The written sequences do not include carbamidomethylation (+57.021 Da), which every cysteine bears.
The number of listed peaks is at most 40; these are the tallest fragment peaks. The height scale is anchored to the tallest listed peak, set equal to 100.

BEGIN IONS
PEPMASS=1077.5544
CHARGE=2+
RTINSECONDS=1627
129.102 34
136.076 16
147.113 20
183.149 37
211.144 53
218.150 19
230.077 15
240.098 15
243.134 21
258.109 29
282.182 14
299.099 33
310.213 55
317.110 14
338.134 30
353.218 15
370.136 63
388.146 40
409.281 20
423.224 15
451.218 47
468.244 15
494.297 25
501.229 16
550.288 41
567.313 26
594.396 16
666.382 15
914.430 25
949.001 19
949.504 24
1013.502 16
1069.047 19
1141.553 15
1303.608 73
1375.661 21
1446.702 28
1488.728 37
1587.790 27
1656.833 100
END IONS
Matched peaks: 129.102 y1-H2O, 136.076 immonium Y, 147.113 y1, 183.149 int(PL-CO), 211.144 int(PL), 218.150 y2, 240.098 b2-H2O, 258.109 b2, 310.213 int(PLV), 338.134 b3-NH3, 409.281 int(PLVV), 451.218 b4-NH3, 468.244 b4, 494.297 y4, 550.288 b5-NH3, 567.313 b5, 594.396 int(PLVVGK), 666.382 b6, 949.001 y17++, 949.504 y17++ isotope, 1069.047 parent-NH3++, 1303.608 y11, 1488.728 y13, 1587.790 y14
Assignment: QEPLVVGKPSTFMMDYLAK
How sure: very likely, 90%
Formula: C98H156N22O28S2
From protein: phosphoglycolate phosphatase (LOC100836828, I1IZ52)
Neutral mass: 2153.094 Da

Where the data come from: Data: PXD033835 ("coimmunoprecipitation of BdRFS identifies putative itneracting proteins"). This one is from Brachypodium distachyon. The study looks for proteins that interact with the Brachypodium distachyon Regulator of Stress and Flowering protein (BdRFS) in healthy leaf tissue. An N-terminally His-SUMO-tagged BdRFS, truncated by its first 45 residues to make it soluble, was used as bait for co-immunoprecipitation, and the eluted proteins were identified by LC-MS/MS. Conditions of this sample: material: leaf; health: healthy; extract: co-immunoprecipitation eluate, in-gel trypsin digest. The protein sample was treated with trypsin for digestion. The instrument in this experiment was Q Exactive HF; ions were fragmented by HCD.